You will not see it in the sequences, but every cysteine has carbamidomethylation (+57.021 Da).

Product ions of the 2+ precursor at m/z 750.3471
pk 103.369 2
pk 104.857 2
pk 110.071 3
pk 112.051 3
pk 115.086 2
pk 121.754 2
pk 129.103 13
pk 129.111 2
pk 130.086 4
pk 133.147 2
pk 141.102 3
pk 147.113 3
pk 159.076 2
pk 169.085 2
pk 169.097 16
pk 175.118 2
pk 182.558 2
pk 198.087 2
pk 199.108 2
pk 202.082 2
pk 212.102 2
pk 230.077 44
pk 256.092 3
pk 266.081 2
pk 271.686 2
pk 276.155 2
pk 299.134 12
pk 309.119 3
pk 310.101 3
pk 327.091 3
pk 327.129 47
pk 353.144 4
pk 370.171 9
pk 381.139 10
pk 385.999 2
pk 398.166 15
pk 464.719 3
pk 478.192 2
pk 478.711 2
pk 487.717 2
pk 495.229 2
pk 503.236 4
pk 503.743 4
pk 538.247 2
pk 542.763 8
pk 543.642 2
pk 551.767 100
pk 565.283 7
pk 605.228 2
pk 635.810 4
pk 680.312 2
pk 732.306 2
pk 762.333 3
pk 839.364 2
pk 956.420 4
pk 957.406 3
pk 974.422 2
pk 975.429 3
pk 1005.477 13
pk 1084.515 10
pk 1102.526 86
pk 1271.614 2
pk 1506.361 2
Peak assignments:
immonium H: 110.071
y1-H2O: 129.103
y1-NH3: 130.086
int(PA-CO): 141.102
y1: 147.113
int(PA): 169.097
a2: 202.082
int(NP): 212.102
b2: 230.077
a3: 299.134
b3-H2O: 309.119
b3-NH3: 310.101
b3: 327.129
a4: 370.171
b4-NH3: 381.139
b4: 398.166
b5-NH3: 478.192
y9++: 503.236
int(PPEVD): 538.247
y10-H2O++: 542.763
y10++: 551.767
y5: 565.283
y12++: 635.810
y6: 680.312
y9: 1005.477
y10-H2O: 1084.515
y10: 1102.526
Peptide: DNPAPPEVDSHGHK
Confidence in the match: confident
Formula: C63H94N20O23 | Calculated monoisotopic mass: 1498.6801 Da | Mass error: -0.3 ppm | Intensity explained: 84% | Cleavages seen: 7 of 13 | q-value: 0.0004 | Species: Giardia intestinalis

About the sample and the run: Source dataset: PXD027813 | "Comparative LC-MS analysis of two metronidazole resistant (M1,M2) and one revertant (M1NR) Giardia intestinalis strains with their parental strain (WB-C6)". In terms of species, the sample is from Giardia lamblia ATCC 50803. Sample details: material: trophozoite cells; medium: TYI-S-33; strain: WB-C6; genotype: parental, metronidazole sensitive. The proteins had been digested by trypsin. The spectra come from Q Exactive Plus, and fragmentation was by HCD.